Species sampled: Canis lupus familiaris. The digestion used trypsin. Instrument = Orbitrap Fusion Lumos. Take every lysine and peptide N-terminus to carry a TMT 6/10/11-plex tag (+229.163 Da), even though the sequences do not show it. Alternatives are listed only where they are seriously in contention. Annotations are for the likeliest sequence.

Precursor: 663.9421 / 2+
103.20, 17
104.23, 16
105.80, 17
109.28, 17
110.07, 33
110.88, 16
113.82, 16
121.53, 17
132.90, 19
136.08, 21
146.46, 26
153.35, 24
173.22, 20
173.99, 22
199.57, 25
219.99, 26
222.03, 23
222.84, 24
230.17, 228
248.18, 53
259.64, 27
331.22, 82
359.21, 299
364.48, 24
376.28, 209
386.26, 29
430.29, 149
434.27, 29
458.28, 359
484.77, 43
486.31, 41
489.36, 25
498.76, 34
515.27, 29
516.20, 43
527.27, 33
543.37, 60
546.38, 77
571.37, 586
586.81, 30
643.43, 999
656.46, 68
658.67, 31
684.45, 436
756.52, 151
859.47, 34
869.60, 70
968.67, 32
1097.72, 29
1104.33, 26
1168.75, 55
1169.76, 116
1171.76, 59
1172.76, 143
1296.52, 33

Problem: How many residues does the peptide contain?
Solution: 8 residues in total.

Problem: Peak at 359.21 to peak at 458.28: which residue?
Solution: The spacing comes out at 99.07. That corresponds to valine (V), residue mass 99.07.

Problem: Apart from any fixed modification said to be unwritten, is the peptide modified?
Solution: No, none.

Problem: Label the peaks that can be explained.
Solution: 376.28 is y(1), 489.36 is y(2), 546.38 is y(3), 643.43 is y(4), 756.52 is y(5), 869.60 is y(6), 968.67 is y(7), 359.21 is b(1), 458.28 is b(2), 571.37 is b(3), 684.45 is b(4), 331.22 is a(1), 430.29 is a(2), 543.37 is a(3), 656.46 is a(4), 230.17 is whole tag

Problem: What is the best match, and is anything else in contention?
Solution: EVLLPGLK
Est. probability: 0.99

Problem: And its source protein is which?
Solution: apyrase (ENTPD3, A0A8C0RIZ1), residues 49 to 56; the same sequence is also encoded elsewhere (other genes: 2).

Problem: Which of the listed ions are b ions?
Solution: b1, b2, b3 and b4.

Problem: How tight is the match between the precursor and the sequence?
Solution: Error +0.6 ppm vs. calculated m/z 663.9417.

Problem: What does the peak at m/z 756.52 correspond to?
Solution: m/z 756.52 is y(5): the last 5 residues (LPGLK), charge 1+.